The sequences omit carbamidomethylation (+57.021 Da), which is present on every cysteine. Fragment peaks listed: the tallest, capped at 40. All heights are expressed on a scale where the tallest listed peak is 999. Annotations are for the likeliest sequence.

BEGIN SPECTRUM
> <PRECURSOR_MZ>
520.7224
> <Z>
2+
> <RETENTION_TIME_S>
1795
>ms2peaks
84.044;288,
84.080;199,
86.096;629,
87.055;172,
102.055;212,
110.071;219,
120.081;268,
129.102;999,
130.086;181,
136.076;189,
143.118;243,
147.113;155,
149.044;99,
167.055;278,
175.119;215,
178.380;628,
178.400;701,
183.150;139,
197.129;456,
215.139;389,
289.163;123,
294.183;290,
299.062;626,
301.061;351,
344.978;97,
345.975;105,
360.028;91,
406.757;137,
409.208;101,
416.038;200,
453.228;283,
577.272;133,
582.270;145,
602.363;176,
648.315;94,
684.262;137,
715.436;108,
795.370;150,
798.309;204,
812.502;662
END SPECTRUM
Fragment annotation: 129.102 = y1-H2O, 86.096 = imm(L/I), 215.139 = a2, 294.183 = y2, 84.044 = imm(E-H2O), 120.081 = imm(F), 102.055 = a1, 798.309 = y6, 84.080 = imm(K-NH3), 130.086 = y1-NH3, 87.055 = imm(N), 147.113 = y1, 684.262 = y5, 409.208 = y3
What it could be:
1. ELNCDDFK | 90%
Modifications: only the fixed ones; Chemical formula: C43H65N11O17S; Error: +2.1 ppm; Source protein: Serine protease inhibitor Kazal-type 5 (SPINK5, Q9NQ38); Position in protein: 94-101; Organism: Homo sapiens; Measured neutral mass: 1039.430 Da

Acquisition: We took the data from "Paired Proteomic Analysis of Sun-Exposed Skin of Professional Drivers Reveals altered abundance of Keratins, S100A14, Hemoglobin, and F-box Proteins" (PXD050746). Sampled organism(s): Homo sapiens. Sample details: material: facial skin (microdermabrasion sample). Cleavage enzyme: trypsin. Spectra were recorded on Orbitrap Fusion Lumos using HCD fragmentation.